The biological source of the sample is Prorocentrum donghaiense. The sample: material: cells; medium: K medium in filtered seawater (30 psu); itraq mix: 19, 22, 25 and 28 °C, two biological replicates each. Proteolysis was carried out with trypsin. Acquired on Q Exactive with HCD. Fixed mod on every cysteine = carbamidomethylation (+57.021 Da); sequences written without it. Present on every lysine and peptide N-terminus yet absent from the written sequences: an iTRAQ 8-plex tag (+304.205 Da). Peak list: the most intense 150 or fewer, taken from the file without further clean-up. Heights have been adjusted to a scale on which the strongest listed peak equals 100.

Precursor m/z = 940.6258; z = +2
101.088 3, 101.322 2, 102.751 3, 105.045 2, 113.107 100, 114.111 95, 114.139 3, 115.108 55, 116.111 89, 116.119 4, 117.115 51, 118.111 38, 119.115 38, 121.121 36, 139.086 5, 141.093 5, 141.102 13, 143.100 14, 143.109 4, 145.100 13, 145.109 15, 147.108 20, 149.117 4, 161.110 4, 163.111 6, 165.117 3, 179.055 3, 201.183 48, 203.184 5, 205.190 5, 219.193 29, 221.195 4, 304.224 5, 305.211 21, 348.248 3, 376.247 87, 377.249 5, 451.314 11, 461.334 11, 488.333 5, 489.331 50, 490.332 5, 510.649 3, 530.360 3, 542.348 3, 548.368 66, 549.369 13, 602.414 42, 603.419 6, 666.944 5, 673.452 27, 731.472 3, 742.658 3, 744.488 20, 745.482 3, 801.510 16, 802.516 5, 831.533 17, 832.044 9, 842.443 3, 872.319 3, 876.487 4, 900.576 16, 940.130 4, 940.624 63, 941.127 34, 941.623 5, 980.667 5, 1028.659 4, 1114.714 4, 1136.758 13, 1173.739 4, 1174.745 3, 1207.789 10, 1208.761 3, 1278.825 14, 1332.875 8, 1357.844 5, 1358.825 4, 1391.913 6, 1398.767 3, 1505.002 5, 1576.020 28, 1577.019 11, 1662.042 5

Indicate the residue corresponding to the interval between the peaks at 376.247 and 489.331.
Gap 113.084: leucine or isoleucine (L/I), residue mass 113.084.

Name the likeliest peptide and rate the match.
ALLAAGVKPK
Estimated probability: 99%

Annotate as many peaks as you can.
- reporter ion, 113.107
- reporter ion, 114.111
- reporter ion, 115.108
- reporter ion, 116.111
- reporter ion, 116.119
- reporter ion, 117.115
- reporter ion, 118.111
- reporter ion, 119.115
- reporter ion, 121.121
- intact tag, 305.211
- b1, 376.247
- b1 isotope, 377.249
- y1, 451.314
- a2, 461.334
- b2, 489.331
- b2 isotope, 490.332
- y2-H2O, 530.360
- y2, 548.368
- y2 isotope, 549.369
- b3, 602.414
- b3 isotope, 603.419
- b8++, 666.944
- b4, 673.452
- b5, 744.488
- b6, 801.510
- b6 isotope, 802.516
- b7, 900.576
- prec++, 940.624
- prec++ isotope, 941.127
- prec++ 2nd isotope, 941.623
- y3, 980.667
- y5, 1136.758
- y6, 1207.789
- y7, 1278.825
- b8, 1332.875
- y8, 1391.913
- y9, 1505.002